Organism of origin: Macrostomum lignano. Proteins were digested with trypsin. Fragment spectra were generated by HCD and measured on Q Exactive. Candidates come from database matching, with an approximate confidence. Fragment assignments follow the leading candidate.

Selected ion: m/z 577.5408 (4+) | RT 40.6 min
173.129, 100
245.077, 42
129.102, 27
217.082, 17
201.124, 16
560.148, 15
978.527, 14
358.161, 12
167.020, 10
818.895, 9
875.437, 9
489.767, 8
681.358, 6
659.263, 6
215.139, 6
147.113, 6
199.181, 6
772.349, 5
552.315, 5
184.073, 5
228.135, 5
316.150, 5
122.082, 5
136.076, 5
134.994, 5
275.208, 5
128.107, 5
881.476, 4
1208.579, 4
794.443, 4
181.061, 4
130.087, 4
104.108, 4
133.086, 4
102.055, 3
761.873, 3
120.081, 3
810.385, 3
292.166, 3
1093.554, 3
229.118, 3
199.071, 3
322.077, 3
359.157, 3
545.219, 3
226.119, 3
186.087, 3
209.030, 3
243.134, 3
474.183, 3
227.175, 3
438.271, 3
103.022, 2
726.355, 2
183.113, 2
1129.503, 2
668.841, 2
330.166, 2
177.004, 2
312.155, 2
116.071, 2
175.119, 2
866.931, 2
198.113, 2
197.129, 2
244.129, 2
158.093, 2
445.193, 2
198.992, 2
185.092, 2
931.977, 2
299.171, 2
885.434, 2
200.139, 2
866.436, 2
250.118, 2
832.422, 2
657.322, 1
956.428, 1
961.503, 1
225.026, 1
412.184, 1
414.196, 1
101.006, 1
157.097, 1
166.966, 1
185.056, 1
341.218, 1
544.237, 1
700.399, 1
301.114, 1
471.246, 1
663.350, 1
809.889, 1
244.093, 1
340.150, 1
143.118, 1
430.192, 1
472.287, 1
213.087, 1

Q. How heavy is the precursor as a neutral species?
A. Using (m/z − 1.00728) × 4, the mass is 2306.134 Da.

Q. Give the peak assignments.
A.
m/z 147.113: y_1
m/z 275.208: y_2
m/z 438.271: y_3
m/z 552.315: y_4
m/z 681.358: y_5
m/z 794.443: y_6
m/z 881.476: y_7
m/z 978.527: y_8
m/z 489.767: y_8(2+)
m/z 1093.554: y_9
m/z 1208.579: y_10
m/z 668.841: y_11(2+)
m/z 726.355: y_12(2+)
m/z 761.873: y_13(2+)
m/z 818.895: y_14(2+)
m/z 875.437: y_15(2+)
m/z 931.977: y_16(2+)
m/z 201.124: b_2
m/z 316.150: b_3
m/z 445.193: b_4
m/z 129.102: y_1-H2O
m/z 130.087: y_1-NH3
m/z 663.350: y_5-H2O
m/z 961.503: y_8-NH3
m/z 809.889: y_14-H2O(2+)
m/z 810.385: y_14-NH3(2+)
m/z 866.436: y_15-H2O(2+)
m/z 866.931: y_15-NH3(2+)
m/z 183.113: b_2-H2O
m/z 173.129: a_2
m/z 157.097: internal-PS-CO
m/z 158.093: internal-NA-CO
m/z 185.092: internal-PS
m/z 186.087: internal-NA
m/z 199.181: internal-IL-CO
m/z 200.139: internal-LN-CO
m/z 213.087: internal-DP
m/z 215.139: internal-EI-CO
m/z 217.082: internal-DE-CO
m/z 227.175: internal-IL
m/z 228.135: internal-LN
m/z 229.118: internal-LD
m/z 243.134: internal-EI
m/z 244.093: internal-EN
m/z 244.129: internal-DK
m/z 245.077: internal-DE
m/z 292.166: internal-YK
m/z 299.171: internal-LNA
m/z 301.114: internal-NAD
m/z 312.155: internal-SLE-H2O
m/z 330.166: internal-SLE
m/z 340.150: internal-LDE-H2O
m/z 341.218: internal-ILN
m/z 358.161: internal-LDE
m/z 359.157: internal-DKD
m/z 414.196: internal-LNAD
m/z 430.192: internal-ADKD
m/z 471.246: internal-LDEI
m/z 474.183: internal-DKDD
m/z 102.055: imm(E)
m/z 136.076: imm(Y)

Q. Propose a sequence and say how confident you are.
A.
1) SLDEILNADKDDPSLENYKK: 99%

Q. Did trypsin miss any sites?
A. n = 2; after K10 and K19.

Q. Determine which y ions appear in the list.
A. y1, y2, y3, y4, y5, y6, y7, y8, y9, y10, y11, y12, y13, y14, y15 and y16.

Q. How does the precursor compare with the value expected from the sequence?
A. Compared with the calculated m/z (577.5392), the error amounts to +2.7 ppm.

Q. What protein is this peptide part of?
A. Transmembrane protein (A0A1I8JL64), residues 24 to 43 (not unique: other genes encoding it, 4).